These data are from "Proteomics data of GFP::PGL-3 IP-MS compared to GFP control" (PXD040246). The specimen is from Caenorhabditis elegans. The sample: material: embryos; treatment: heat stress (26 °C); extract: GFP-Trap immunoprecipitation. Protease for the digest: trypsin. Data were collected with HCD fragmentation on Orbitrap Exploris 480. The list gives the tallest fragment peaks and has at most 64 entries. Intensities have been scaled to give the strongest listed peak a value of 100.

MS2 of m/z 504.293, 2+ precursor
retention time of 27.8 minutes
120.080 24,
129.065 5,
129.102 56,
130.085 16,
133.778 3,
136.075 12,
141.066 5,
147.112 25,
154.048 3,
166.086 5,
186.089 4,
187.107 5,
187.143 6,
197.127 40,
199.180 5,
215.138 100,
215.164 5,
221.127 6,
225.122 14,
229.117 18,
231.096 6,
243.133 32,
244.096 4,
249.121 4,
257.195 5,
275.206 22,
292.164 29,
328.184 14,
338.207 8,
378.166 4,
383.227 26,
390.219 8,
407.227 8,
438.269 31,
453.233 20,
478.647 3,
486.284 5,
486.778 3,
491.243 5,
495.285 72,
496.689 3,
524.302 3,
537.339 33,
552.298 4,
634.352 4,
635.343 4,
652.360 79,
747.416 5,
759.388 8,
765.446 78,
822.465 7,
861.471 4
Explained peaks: 147.112 is y1; 275.206 is y2; 438.269 is y3; 537.339 is y4; 652.360 is y5; 765.446 is y6; 383.227 is y6^2; 243.133 is b2; 861.471 is b7; 129.102 is y1-H2O; 130.085 is y1-NH3; 257.195 is y2-H2O; 634.352 is y5-H2O; 635.343 is y5-NH3; 225.122 is b2-H2O; 338.207 is b3-H2O; 453.233 is b4-H2O; 552.298 is b5-H2O; 215.138 is a2; 495.285 is parent-H2O^2; 229.117 is int(LD); 292.164 is int(YK); 328.184 is int(LDV); 378.166 is int(DVY); 136.075 is Imm-Y
Match: ELLDVYKK
Est. probability: 99%
Modifications: none | Calculated mass: 1006.5699 Da | Order not fixed by the main ion series: E1-L2